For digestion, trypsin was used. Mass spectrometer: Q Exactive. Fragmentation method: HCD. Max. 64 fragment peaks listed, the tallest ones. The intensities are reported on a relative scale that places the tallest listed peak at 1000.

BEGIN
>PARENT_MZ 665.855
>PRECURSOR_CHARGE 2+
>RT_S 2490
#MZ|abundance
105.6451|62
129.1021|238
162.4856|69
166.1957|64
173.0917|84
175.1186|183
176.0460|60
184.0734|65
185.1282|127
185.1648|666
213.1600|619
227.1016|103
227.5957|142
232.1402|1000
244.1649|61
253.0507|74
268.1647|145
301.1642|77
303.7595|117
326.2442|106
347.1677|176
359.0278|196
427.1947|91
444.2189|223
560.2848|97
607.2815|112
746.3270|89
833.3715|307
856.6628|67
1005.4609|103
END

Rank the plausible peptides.
IVLATPEYPN[Deamidated]GR
How sure: 99%

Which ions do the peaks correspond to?
- 173.0917: int. AT
- 175.1186: y1
- 185.1282: int. LA
- 185.1648: a2
- 213.1600: b2
- 227.1016: int. PE
- 232.1402: y2
- 326.2442: b3
- 347.1677: y3
- 427.1947: y4-17
- 444.2189: y4
- 607.2815: y5
- 833.3715: y7
- 1005.4609: y9

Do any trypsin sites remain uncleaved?
The peptide contains none.

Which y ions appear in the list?
y1, y2, y3, y4, y5, y7 and y9.